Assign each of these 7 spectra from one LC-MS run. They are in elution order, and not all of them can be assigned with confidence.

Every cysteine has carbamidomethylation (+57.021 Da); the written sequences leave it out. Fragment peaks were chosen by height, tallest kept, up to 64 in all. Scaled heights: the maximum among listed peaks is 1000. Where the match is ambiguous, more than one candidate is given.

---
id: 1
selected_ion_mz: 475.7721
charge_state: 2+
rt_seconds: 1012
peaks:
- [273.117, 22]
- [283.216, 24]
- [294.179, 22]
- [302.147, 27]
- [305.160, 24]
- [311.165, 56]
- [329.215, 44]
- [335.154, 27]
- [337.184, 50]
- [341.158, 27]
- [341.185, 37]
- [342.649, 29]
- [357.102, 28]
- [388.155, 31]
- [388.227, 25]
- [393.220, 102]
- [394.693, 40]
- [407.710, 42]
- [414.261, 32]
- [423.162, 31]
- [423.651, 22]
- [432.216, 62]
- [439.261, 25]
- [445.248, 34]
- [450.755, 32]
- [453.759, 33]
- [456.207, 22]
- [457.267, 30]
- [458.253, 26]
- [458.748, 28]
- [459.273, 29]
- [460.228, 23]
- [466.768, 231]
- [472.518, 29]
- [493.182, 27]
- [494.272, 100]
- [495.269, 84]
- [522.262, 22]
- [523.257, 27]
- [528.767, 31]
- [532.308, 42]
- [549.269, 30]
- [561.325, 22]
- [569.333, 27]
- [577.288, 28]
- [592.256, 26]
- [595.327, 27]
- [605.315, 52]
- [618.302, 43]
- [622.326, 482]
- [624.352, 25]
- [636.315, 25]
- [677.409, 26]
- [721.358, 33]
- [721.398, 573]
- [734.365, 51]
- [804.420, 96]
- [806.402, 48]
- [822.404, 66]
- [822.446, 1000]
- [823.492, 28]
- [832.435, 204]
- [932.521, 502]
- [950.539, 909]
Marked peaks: 393.220 = y3; 494.272 = y4; 622.326 = y5; 721.398 = y6; 822.446 = y7; 329.215 = b3; 305.160 = y2-17; 605.315 = y5-17; 439.261 = b4-18; 466.768 = precursor-18^2+; 950.539 = precursor
Sequences that fit:
* KTVQTAFR, probability 0.98
Elemental formula: C42H71N13O12 | Theoretical neutral mass: 949.5345 Da | Share of listed intensity explained: 59% | Precursor neutral mass: 949.530 Da | Termini: one end was not made by the enzyme

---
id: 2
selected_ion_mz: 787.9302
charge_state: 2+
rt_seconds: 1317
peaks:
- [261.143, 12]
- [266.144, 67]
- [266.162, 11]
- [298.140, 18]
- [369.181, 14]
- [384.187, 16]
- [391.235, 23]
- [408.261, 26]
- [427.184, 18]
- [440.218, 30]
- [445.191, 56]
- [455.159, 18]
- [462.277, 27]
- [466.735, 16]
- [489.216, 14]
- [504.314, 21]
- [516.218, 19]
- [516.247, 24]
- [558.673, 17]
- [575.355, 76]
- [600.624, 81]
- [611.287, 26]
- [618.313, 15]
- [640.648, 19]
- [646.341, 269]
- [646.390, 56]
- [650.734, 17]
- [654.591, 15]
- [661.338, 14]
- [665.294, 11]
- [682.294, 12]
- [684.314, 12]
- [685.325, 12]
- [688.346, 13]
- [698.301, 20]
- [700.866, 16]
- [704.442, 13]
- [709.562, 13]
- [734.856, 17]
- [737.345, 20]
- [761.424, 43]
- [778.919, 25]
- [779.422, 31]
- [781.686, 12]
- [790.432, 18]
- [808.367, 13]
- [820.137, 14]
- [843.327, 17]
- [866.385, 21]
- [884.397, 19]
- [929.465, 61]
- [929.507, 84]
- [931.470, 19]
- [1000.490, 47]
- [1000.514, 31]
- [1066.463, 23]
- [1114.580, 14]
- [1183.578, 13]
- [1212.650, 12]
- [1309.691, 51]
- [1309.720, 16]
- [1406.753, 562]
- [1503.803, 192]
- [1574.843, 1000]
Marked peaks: 646.341 = y6; 929.465 = y9; 1000.490 = y10; 1212.650 = y12; 1309.691 = y13; 1406.753 = y14; 1503.803 = y15; 462.277 = b5; 575.355 = b6; 646.390 = b7; 929.507 = b10; 266.162 = y2-18; 778.919 = precursor-18^2+; 779.422 = precursor-17^2+; 1574.843 = precursor; 391.235 = internal-PPPV; 504.314 = internal-PPPVL
Sequences that fit:
* APPPVLAPADPHAGHK, probability 0.99
Elemental formula: C72H111N21O19 | Theoretical neutral mass: 1573.8365 Da | Share of listed intensity explained: 72% | Precursor neutral mass: 1573.846 Da | Termini: one end was not made by the enzyme

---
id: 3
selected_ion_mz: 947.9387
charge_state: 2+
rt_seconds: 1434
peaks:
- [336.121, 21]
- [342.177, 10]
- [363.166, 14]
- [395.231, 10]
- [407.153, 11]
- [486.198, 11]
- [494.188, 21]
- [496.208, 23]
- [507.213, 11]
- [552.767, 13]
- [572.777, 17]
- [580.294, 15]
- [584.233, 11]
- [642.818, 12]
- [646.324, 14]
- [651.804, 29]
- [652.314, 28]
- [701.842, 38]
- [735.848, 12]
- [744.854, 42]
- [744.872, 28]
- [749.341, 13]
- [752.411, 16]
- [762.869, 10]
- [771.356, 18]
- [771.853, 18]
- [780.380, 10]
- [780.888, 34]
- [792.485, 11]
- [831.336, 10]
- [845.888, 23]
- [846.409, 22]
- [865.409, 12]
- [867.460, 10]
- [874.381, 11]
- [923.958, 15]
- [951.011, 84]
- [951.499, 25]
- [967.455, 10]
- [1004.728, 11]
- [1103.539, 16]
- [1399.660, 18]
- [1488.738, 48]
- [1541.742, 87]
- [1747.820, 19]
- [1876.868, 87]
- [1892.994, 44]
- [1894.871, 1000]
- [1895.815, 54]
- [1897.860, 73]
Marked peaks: 336.121 = y3; 407.153 = y4; 494.188 = y5; 1399.660 = y14; 496.208 = b5; 1103.539 = b11; 651.804 = b13^2+; 1488.738 = b15; 744.872 = b15^2+; 780.380 = b16^2+; 845.888 = b17^2+; 1747.820 = b18; 846.409 = y17-17^2+; 642.818 = b13-18^2+; 735.848 = b15-18^2+; 1541.742 = b16-18; 865.409 = b18-18^2+; 1894.871 = precursor
Sequences that fit:
* GEATHSGQVVHQAVSAMGE, probability 0.80
Precursor neutral mass: 1893.863 Da

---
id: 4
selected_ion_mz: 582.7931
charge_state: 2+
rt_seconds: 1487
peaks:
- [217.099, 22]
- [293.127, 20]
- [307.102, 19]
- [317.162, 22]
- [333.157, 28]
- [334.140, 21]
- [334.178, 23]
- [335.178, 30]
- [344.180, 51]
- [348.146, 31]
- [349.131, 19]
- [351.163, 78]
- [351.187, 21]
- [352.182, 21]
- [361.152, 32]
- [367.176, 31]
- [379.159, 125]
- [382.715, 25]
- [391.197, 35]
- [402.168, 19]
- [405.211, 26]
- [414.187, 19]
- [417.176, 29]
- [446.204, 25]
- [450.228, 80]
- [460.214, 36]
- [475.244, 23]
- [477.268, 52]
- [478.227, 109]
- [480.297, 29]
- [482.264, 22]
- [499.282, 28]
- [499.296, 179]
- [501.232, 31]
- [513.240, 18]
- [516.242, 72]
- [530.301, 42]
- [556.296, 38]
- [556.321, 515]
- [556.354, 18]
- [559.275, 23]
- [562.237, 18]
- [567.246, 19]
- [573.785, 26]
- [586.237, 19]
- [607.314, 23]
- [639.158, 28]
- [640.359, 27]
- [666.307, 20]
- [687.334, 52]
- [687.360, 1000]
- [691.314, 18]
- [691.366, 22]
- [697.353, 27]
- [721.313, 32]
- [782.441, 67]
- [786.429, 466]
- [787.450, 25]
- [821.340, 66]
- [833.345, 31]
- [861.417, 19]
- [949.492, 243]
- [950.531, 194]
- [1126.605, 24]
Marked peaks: 499.296 = y4; 556.321 = y5; 687.360 = y6; 344.180 = y6^2+; 786.429 = y7; 949.492 = y8; 475.244 = y8^2+; 379.159 = b4; 478.227 = b5; 482.264 = y4-17; 361.152 = b4-18; 460.214 = b5-18; 351.163 = a4; 573.785 = precursor-18^2+; 391.197 = internal-GAYV
Sequences that fit:
* SGAYVMGPQVR, probability 0.99
Elemental formula: C50H81N15O15S | Theoretical neutral mass: 1163.5757 Da | Share of listed intensity explained: 65% | Precursor neutral mass: 1163.572 Da | Termini: one end was not made by the enzyme

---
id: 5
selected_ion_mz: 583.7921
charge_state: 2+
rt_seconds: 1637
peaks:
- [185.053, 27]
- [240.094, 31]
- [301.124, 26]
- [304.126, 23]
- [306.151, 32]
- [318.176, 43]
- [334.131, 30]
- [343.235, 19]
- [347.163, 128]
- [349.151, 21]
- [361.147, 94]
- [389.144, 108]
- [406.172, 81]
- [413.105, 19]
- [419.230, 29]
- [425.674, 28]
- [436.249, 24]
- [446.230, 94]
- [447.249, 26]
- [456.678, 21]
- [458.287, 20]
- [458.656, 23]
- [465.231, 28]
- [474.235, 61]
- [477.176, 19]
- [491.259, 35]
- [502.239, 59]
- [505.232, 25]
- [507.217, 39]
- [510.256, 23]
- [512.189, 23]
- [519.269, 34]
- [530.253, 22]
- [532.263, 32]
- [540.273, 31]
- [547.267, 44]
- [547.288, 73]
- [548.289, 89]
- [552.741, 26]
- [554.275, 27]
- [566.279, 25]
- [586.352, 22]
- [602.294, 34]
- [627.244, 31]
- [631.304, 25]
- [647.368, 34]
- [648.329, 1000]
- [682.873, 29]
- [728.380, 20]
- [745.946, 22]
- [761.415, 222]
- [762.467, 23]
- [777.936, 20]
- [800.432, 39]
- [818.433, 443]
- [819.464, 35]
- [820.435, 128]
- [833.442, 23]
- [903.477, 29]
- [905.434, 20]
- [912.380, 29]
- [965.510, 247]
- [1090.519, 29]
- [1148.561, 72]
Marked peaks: 347.163 = y3; 446.230 = y4; 547.288 = y5; 648.329 = y6; 761.415 = y7; 818.433 = y8; 965.510 = y9; 540.273 = y10^2+; 349.151 = b3; 406.172 = b4; 820.435 = b8; 530.253 = y5-17; 631.304 = y6-17; 800.432 = y8-18; 185.053 = b2-17; 389.144 = b4-17; 502.239 = b5-17; 602.294 = b6-18; 419.230 = internal-FGIT
Sequences that fit:
* SNFGITTVDGR, probability 0.99
Elemental formula: C49H79N15O18 | Theoretical neutral mass: 1165.5728 Da | Share of listed intensity explained: 66% | Precursor neutral mass: 1165.570 Da | Termini: one end was not made by the enzyme

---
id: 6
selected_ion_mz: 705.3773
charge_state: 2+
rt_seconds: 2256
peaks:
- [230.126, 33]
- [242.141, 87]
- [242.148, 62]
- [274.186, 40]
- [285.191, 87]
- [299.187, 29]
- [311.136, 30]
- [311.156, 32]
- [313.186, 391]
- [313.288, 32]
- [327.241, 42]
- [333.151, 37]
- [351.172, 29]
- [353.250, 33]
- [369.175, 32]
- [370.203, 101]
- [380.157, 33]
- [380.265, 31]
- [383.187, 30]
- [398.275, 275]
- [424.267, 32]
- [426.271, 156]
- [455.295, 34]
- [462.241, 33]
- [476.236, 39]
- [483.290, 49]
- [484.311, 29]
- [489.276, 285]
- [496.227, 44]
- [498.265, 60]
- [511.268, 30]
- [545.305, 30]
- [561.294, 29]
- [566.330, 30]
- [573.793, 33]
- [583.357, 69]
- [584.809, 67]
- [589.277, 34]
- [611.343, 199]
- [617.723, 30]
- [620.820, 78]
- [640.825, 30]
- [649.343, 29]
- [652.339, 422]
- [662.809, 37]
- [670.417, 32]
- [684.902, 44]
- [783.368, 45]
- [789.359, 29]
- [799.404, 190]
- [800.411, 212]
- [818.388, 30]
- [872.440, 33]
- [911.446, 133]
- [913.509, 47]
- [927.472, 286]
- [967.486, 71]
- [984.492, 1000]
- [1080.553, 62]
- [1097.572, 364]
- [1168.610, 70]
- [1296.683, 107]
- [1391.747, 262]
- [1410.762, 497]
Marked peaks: 274.186 = y2; 489.276 = y4; 652.339 = y5; 799.404 = y6; 927.472 = y7; 984.492 = y8; 1097.572 = y9; 1168.610 = y10; 584.809 = y10^2+; 1296.683 = y12; 242.148 = b3; 313.186 = b4; 426.271 = b5; 483.290 = b6; 611.343 = b7; 1080.553 = y9-17; 285.191 = a4; 398.275 = a5; 455.295 = a6; 583.357 = a7; 311.136 = internal-FY
Sequences that fit:
* IGAALGQFYSQVR, probability 0.99
Elemental formula: C64H100N18O18 | Theoretical neutral mass: 1408.7463 Da | Share of listed intensity explained: 62% | Precursor neutral mass: 1408.740 Da | Termini: one end was not made by the enzyme

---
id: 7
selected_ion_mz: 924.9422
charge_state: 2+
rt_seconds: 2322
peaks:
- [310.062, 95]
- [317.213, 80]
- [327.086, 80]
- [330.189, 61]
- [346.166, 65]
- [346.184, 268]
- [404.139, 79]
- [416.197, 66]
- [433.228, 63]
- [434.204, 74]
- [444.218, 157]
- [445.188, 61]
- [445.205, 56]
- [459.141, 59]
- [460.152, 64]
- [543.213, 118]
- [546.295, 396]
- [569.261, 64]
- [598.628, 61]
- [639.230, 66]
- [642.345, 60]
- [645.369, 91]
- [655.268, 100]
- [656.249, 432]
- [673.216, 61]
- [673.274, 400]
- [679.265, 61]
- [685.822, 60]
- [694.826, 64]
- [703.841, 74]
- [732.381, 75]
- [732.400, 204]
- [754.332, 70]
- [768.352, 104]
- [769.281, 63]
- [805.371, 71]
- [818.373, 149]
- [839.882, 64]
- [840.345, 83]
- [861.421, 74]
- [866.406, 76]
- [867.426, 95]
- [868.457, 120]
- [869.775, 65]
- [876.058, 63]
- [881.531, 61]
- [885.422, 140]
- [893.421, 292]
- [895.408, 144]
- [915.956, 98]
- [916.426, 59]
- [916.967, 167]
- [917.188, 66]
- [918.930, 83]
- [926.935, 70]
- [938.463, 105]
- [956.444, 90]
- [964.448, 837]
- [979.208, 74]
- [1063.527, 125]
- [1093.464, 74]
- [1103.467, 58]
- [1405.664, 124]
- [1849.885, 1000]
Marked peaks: no assignments
Sequences that fit: none found
Precursor neutral mass: 1847.870 Da

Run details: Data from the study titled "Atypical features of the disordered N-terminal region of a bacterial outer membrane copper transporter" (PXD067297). The sample was taken from Caulobacter vibrioides NA1000. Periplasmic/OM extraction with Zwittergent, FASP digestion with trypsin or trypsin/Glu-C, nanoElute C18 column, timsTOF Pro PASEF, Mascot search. Recorded for this sample: strain: NA1000; medium: PYE. The peptides result from digestion with trypsin. Instrument | timsTOF Pro.